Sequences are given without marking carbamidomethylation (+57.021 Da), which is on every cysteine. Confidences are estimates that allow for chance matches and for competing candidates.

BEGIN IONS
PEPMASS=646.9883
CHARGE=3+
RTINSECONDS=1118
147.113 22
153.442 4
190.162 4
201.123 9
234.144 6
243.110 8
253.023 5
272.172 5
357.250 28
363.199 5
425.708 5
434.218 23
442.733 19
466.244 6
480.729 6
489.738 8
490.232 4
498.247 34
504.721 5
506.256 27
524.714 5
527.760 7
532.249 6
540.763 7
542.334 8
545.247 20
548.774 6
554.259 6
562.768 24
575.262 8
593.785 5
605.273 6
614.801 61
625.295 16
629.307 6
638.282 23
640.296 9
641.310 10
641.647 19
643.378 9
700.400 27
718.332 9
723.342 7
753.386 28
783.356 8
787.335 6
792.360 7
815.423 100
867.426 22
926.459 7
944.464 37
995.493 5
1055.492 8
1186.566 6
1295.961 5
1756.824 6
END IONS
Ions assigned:
815.423 → y(8)
944.464 → y(9)
498.247 → b(9)^2
753.386 → b(7)
357.250 → y(3)
700.400 → y(7)
562.768 → b(10)^2
434.218 → b(8)^2
147.113 → y(1)
867.426 → b(8)
641.647 → parent-17^3 isotope
641.310 → parent-17^3
643.378 → y(6)
640.296 → b(6)
201.123 → internal-SI
542.334 → y(5)
243.110 → internal-NQ
489.738 → b(9)-17^2
1055.492 → y(10)-17
527.760 → y(10)-18^2
926.459 → y(9)-18
554.259 → b(10)-17^2
466.244 → b(4)
1186.566 → y(11)
593.785 → y(11)^2
425.708 → b(8)-17^2
995.493 → b(9)
First choice: KAEHSSINQEN[Deamidated]GTANPIK
Certainty: very strong
Mods: deamidation on N11
Monoisotopic mass: 1937.9443 Da
Precursor error: -0.6 ppm
Cleavages seen: 11 of 17
From protein: BMP-2-inducible protein kinase (BMP2K, Q9NSY1)
Organism: Homo sapiens
Observed mass: 1937.943 Da

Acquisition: Source organism: Homo sapiens. Experimental condition: strain: U2OS; extract: His10-SUMO-2 conjugate purification (denaturing). The protease here was trypsin. Method used for fragmentation: HCD.